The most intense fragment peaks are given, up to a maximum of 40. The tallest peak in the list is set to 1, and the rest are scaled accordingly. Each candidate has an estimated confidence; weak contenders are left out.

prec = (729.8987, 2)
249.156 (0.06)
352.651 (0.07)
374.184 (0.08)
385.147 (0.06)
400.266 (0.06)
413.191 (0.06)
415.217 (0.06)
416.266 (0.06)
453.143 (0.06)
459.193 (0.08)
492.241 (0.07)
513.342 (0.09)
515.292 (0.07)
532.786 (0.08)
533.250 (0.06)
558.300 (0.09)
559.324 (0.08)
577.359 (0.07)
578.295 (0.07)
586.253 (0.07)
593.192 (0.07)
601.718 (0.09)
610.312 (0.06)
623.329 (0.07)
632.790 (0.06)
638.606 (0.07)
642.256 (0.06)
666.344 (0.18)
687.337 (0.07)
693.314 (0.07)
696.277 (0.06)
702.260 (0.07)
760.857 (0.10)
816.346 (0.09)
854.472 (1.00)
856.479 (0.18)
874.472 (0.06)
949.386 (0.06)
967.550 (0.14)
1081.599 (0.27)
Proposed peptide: YTINIPEDLKPR 90%
Modifications: none | Formula: C66H107N17O20 | Theoretical neutral mass: 1457.7878 Da | Matched intensity: 40% | Backbone bonds with an ion: 5 of 11 | Protein: Cytoplasmic aconitate hydratase (Aco1, P28271) | Protein positions: 835-846 | Species: Mus musculus
Assignments: 400.266 [y3]; 492.241 [b4]; 513.342 [y4]; 532.786 [y9-NH3 2+]; 854.472 [y7]; 967.550 [y8]; 1081.599 [y9]

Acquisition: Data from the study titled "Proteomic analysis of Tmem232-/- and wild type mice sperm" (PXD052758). Organism: Mus musculus. Sample details: material: sperm from caudal epididymis; time: 8 weeks old; multiplexed genotypes: Tmem232 knockout and wild type. Proteins were digested with trypsin. Instrument = timsTOF Pro. Fragment peaks have been charge-reduced to 1+ wherever their charge could be determined.